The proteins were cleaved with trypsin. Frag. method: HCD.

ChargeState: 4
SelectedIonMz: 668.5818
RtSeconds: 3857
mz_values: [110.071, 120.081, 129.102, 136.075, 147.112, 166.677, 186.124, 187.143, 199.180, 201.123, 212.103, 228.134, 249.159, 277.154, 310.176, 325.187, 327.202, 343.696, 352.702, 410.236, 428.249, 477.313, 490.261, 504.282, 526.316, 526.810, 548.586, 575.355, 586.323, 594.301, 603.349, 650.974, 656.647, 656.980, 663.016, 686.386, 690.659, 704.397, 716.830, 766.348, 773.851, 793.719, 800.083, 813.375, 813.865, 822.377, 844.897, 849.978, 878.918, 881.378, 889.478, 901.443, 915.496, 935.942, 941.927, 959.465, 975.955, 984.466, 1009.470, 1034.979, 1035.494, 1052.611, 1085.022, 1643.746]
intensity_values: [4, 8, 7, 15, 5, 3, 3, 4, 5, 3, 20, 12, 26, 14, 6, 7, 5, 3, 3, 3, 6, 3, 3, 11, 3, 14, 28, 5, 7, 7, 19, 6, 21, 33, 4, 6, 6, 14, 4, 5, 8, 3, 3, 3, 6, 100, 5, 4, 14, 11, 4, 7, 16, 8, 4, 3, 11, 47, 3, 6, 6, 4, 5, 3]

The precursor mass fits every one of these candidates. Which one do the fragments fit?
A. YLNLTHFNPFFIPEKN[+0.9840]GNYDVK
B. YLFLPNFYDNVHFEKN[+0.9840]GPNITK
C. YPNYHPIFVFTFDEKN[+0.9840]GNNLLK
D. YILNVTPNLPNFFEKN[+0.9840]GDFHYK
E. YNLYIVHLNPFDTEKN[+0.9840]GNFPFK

Answer: D
Matched b and y ion counts: 3 for A, 2 for B, 2 for C, 20 for D and 1 for E.

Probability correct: 99%
Fragment annotation:
| m/z | ion |
|---|---|
| 822.377 | y13^2+ |
| 984.466 | y16^2+ |
| 656.980 | y16^3+ M+1 |
| 548.586 | y13^3+ |
| 249.159 | a2 |
| 656.647 | y16^3+ |
| 212.103 | PN internal |
| 603.349 | b5 |
| 915.496 | b8 |
| 136.075 | imm. Y |
| 277.154 | b2 |
| 878.918 | y14^2+ |
| 704.397 | b6 |
| 228.134 | LN internal |
| 504.282 | b4 |
| 881.378 | y7 |
| 975.955 | y16-17^2+ |
| 773.851 | y12^2+ |
| 935.942 | y15^2+ |
| 120.081 | imm. F |
| 586.323 | b5-17 |
| 129.102 | y1-18 |
| 594.301 | y4 |
| 325.187 | PNL internal |
| 686.386 | b6-18 |
| 310.176 | y2 |
| 428.249 | LNVT internal |
| 813.865 | y13-17^2+ |
| 766.348 | y6 |
| 327.202 | LNV internal |
| 147.112 | y1 |
| 575.355 | a5 |
| 716.830 | y11^2+ |
| 110.071 | imm. H |
| 813.375 | y13-18^2+ |
| 1009.470 | y8 |
| 201.123 | VT internal |
| 1643.746 | y13 |